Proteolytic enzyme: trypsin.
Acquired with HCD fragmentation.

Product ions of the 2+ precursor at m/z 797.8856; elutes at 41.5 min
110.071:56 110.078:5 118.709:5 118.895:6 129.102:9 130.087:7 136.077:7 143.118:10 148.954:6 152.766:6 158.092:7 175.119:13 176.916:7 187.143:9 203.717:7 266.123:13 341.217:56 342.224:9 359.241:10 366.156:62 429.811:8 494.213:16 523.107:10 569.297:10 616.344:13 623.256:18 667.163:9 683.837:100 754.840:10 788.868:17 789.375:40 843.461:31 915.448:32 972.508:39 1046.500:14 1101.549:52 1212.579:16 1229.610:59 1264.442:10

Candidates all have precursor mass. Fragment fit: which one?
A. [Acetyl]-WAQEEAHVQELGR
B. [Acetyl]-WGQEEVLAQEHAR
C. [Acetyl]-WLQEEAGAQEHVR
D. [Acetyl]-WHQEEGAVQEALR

Answer: D

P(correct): 99%
Fragment annotation:
683.837 y12++
366.156 b2
1229.610 y11
110.071 immonium H
1101.549 y10
789.375 prec-NH3++
972.508 y9
843.461 y8
623.256 b4
788.868 prec-H2O++
1212.579 y11-NH3
494.213 b3
266.123 internal-HQ
175.119 y1
616.344 y5
359.241 y3
158.092 y1-NH3